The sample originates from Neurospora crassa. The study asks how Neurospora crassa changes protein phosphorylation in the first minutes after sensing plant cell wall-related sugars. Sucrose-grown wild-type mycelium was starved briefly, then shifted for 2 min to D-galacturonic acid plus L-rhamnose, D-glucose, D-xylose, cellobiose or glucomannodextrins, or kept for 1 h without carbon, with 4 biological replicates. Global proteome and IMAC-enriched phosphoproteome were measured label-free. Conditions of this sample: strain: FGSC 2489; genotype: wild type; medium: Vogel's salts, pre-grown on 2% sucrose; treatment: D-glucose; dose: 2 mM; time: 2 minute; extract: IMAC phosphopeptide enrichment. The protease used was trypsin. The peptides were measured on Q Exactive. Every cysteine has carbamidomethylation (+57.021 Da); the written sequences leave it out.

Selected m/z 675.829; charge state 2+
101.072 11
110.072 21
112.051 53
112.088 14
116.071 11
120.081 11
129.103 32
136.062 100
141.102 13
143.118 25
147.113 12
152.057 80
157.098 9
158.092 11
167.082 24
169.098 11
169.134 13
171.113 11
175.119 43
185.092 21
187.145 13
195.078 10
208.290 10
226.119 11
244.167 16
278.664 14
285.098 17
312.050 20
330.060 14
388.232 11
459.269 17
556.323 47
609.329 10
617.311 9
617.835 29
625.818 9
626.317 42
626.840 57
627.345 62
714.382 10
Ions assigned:
y1 +R	175.119
y1-NH3	158.092
precursor-H3PO4++	626.840
immonium R-NH3	112.088
precursor-H3PO4++ M+1	627.345
Suggested sequence: EAAAVS(+79.97)PSLNRR (prob. 35%); or EAAAVSPS(+79.97)LNRR (prob. 25%)
Too few site-determining ions to place the modification firmly.